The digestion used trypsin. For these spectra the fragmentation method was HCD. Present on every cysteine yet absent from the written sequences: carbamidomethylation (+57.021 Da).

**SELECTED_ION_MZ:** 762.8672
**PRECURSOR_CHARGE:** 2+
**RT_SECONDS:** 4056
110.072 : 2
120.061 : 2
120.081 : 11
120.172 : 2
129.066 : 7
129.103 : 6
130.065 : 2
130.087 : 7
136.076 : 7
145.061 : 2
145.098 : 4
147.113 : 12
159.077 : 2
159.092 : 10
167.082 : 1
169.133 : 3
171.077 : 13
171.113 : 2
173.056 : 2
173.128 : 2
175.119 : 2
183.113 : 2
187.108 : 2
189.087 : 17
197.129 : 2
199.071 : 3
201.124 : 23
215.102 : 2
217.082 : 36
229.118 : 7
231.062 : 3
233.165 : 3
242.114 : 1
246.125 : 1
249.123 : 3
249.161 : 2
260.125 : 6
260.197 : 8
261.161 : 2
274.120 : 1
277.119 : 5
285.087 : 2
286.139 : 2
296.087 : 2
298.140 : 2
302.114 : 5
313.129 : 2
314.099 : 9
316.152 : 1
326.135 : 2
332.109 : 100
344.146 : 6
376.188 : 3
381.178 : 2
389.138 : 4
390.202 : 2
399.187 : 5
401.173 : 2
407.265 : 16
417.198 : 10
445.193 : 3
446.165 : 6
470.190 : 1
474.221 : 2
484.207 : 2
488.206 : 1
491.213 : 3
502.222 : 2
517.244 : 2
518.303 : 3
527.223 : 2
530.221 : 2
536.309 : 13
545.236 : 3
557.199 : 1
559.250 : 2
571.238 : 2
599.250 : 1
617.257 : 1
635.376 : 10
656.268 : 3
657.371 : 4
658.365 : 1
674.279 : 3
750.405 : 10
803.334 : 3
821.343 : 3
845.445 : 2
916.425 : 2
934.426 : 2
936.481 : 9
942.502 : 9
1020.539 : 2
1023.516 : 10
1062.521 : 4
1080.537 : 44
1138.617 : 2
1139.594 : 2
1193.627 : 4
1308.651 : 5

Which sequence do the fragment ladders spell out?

The precursor ion at m/z 762.8672 carries charge 2+, so its neutral mass is 1523.720 Da.

From the C-terminus, the y series, with water plus one proton (19.018) as its origin:
y1 147.113: +128.095 = K
y2 260.197: +113.084 = L/I
y3 407.265: +147.068 = F
y4 536.309: +129.044 = E
y5 635.376: +99.067 = V
y6 750.405: +115.029 = D
y7 936.481: +186.076 = W
y8 1023.516: +87.035 = S
y9 1080.537: +57.021 = G
y10 1193.627: +113.090 = L/I
y11 1308.651: +115.024 = D
Step from the last y ion to MH+: 216.08 = a gap consistent with D + T, or E + S

We read the b series from the N-terminus, starting from a proton (1.007):
b2 217.082: +216.075 = a gap consistent with D + T, or E + S
b3 332.109: +115.027 = D
b4 445.193: +113.084 = L/I

The steps fix [216.075 Da]DLGSWDVEFLK, where a mass stands for residues that they leave open. Any L could be I.

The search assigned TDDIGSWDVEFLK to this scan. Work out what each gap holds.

The gap of 216.075 is TD, calculated 216.075.
Calculated mass 1523.714 Da; observed 1523.720 Da.

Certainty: secure, 99%
Ions assigned:
- b3, 332.11
- y9, 1080.54
- b2, 217.08
- internal DI-CO, 201.12
- a2, 189.09
- y3, 407.27
- y4, 536.31
- y1, 147.11
- imm. F, 120.08
- y5, 635.38
- a4, 417.20
- y8, 1023.52
- y6, 750.41
- imm. W, 159.09
- b3-H2O, 314.10
- y7, 936.48
- y2, 260.20
- internal DI, 229.12
- y1-NH3, 130.09
- y1-H2O, 129.10
- internal DDI, 344.15
- internal GSWD, 446.17
- internal WD, 302.11
- internal EF, 277.12
- y11, 1308.65
- y10, 1193.63
- y9-H2O, 1062.52
- internal FL-CO, 233.17
- y4-H2O, 518.30
- internal DVEF, 491.21
- internal VEF, 376.19
- b2-H2O, 199.07
- internal EF-CO, 249.12
- internal DD, 231.06
- b4, 445.19
- internal DV, 215.10
- internal DIG, 286.14
- internal GS, 145.06
- internal FL, 261.16
- b5-H2O, 484.21
- b6-H2O, 571.24
- internal EFL, 390.20
- internal WDVE, 530.22
- internal IG, 171.11
- internal DV-CO, 187.11
- internal SW-CO, 246.13
- internal SW, 274.12